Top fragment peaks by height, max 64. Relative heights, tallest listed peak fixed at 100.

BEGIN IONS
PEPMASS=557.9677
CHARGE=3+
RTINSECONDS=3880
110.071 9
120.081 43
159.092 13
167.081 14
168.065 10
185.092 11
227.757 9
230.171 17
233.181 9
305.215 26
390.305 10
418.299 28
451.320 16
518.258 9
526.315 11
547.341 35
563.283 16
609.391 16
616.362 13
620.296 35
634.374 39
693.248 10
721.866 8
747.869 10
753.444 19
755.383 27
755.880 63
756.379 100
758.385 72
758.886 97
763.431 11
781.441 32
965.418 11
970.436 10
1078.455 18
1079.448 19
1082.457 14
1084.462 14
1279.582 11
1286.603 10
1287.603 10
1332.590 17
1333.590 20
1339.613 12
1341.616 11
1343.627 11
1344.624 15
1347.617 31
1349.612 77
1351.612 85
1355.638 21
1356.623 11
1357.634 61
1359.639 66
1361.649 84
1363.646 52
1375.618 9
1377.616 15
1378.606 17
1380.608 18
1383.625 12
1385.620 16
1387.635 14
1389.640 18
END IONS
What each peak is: 451.320 y1 +K[TMTpro], 609.391 y3 +TG, 563.283 y7²⁺, 418.299 b1 +[TMTpro]-L, 547.341 b2 +E, 634.374 b3 +S, 781.441 b4 +F, 616.362 b3-H2O, 763.431 b4-H2O, 390.305 a1, 753.444 a4, 120.081 imm. F, 305.215 cleaved tag
Putative peptide: [TMTpro]-LESFMETGK[TMTpro] with a sodium ion in place of a proton (+21.982 Da); the site is not settled [0.90]
From protein: Interferon-inducible double-stranded RNA-dependent protein kinase activator A (PRKRA, O75569)
Residues: 165-173
Neutral mass: 1670.881 Da

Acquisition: Derived from Homo sapiens. Conditions of this sample: material: cells. Digestion of the proteins employed trypsin. The method of fragmentation was HCD.